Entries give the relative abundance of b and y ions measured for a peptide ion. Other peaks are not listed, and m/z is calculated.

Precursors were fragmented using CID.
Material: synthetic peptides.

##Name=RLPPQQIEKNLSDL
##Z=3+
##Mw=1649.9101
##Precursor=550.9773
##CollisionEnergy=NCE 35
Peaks
247.129 6 [y2]
270.192 4 [b2]
296.682 8 [b5(2+)]
334.161 5 [y3]
360.711 12 [b6(2+)]
367.245 2 [b3]
417.253 21 [b7(2+)]
466.258 5 [y8(2+)]
481.775 5 [b8(2+)]
530.288 7 [y9(2+)]
561.288 2 [y5]
592.357 4 [b5]
602.844 3 [b10(2+)]
659.385 29 [b11(2+)]
689.383 4 [y6]
691.370 2 [y12(2+)]
702.902 42 [b12(2+)]
720.415 7 [b6]
760.415 100 [b13(2+)]
818.425 16 [y7]
931.509 6 [y8]
962.542 1 [b8]
1059.568 2 [y9]

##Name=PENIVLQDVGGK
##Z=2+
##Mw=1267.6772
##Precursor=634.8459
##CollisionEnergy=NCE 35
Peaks
204.134 2 [y2]
227.103 12 [b2]
261.156 9 [y3]
341.146 31 [b3]
358.701 1 [y7(2+)]
360.224 22 [y4]
408.235 1 [y8(2+)]
454.230 32 [b4]
475.251 16 [y5]
521.798 4 [y10(2+)]
553.298 28 [b5]
586.320 9 [y11(2+)]
603.310 35 [y6]
666.382 14 [b6]
716.394 78 [y7]
794.441 8 [b7]
815.462 100 [y8]
909.468 18 [b8]
928.546 15 [y9]
1008.536 6 [b9]
1042.589 48 [y10]
1065.557 2 [b10]
1122.579 2 [b11]
1171.632 5 [y11]

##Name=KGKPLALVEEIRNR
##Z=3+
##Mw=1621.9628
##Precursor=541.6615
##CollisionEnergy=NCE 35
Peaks
175.119 2 [y1]
186.124 2 [b2]
279.677 7 [y4(2+)]
314.219 3 [b3]
344.198 3 [y5(2+)]
354.742 1 [b7(2+)]
408.720 2 [y6(2+)]
468.797 2 [b9(2+)]
514.796 4 [y8(2+)]
524.355 6 [b5]
533.319 7 [b10(2+)]
550.315 3 [y9(2+)]
558.347 2 [y4]
595.393 2 [b6]
606.857 4 [y10(2+)]
655.383 100 [y11(2+)]
667.911 2 [b12(2+)]
687.390 1 [y5]
719.430 13 [y12(2+)]
724.933 3 [b13(2+)]
747.941 98 [y13(2+)]
1065.630 1 [b10]